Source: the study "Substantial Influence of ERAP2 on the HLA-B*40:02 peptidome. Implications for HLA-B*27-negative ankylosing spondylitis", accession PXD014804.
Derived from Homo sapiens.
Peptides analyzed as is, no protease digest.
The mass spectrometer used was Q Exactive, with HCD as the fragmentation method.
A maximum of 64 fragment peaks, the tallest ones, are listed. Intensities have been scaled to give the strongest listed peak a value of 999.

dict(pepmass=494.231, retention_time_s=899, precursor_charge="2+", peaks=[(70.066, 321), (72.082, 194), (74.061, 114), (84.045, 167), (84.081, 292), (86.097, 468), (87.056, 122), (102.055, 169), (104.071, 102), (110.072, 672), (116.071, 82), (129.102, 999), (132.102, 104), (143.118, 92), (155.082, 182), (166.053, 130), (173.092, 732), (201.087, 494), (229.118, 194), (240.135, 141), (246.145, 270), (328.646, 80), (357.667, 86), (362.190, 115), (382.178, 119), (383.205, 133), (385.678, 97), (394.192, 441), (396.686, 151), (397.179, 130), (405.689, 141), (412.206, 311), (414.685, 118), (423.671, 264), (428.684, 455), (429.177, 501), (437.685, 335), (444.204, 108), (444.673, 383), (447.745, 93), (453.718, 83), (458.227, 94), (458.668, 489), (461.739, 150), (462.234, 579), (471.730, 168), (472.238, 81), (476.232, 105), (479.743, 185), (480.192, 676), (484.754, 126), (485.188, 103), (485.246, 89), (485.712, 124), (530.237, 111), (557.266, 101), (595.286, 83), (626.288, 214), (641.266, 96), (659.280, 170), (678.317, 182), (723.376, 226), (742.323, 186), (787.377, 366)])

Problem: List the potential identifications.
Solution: AEKEM[Oxidation]HNL (prob. 99%)

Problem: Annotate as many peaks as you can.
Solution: 132.102 y(1); 246.145 y(2); 383.205 y(3); 530.237 y(4); 659.280 y(5); 787.377 y(6); 394.192 y(6)++; 201.087 b(2); 458.227 b(4); 742.323 b(6); 428.684 b(7)++; 229.118 y(2)-NH3; 595.286 y(5)-CH4SO; 641.266 y(5)-H2O; 723.376 y(6)-CH4SO; 362.190 y(6)-CH4SO++; 385.678 y(6)-NH3++; 678.317 b(6)-CH4SO; 173.092 a(2); 462.234 p-CH4SO++; 485.712 p-NH3++; 84.045 imm. E-H2O; 84.081 imm. K-NH3; 86.097 imm. L/I; 87.056 imm. N; 102.055 imm. E; 110.072 imm. H

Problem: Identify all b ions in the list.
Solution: b2, b4, b6 and b7.

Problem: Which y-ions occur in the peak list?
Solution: y1, y2, y3, y4, y5 and y6.

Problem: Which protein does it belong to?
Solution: Serine/threonine-protein kinase RIO3 (RIOK3, O14730), residues 329 to 336.